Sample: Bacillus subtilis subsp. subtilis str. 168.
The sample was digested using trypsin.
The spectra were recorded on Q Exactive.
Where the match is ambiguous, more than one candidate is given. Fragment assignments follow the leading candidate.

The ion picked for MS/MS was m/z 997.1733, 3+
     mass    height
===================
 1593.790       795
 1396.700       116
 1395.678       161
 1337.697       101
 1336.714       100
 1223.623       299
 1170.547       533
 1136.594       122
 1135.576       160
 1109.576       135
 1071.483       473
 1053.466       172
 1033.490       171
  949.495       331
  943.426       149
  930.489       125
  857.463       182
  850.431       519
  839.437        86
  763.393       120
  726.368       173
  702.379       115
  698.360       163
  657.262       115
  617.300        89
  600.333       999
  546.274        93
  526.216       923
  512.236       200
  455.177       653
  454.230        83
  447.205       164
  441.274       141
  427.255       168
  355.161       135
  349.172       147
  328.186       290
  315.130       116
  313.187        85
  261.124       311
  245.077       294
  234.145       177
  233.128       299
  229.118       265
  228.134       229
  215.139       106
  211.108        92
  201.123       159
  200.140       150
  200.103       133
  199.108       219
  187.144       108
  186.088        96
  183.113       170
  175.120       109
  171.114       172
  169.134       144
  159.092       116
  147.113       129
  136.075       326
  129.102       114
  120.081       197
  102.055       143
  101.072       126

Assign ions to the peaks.
147.113 (y1 +K) | 600.333 (y5) | 763.393 (y6 +Y) | 850.431 (y7 +S) | 949.495 (y8 +V) | 1135.576 (y9 +W) | 1395.678 (y11 +PY) | 1593.790 (y13 +PT) | 228.134 (b2 +QV) | 698.360 (b6) | 1071.483 (b9 +EDE) | 1170.547 (b10 +V) | 1396.700 (b12 +II) | 129.102 (y1-H2O) | 211.108 (b2-NH3) | 1053.466 (b9-H2O) | 101.072 (a1) | 200.140 (a2) | 171.114 (int. PT-CO) | 199.108 (int. PT) | 201.123 (int. LD-CO) | 229.118 (int. LD) | 233.128 (int. PY-CO) | 245.077 (int. DE) | 261.124 (int. PY) | 355.161 (int. PEQ) | 447.205 (int. PYW) | 454.230 (int. PEQV) | 102.055 (immonium E) | 136.075 (immonium Y) | 159.092 (immonium W)

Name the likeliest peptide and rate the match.
#1 QVILDEEDEVIIPTPYWVSYPEQVK, 98%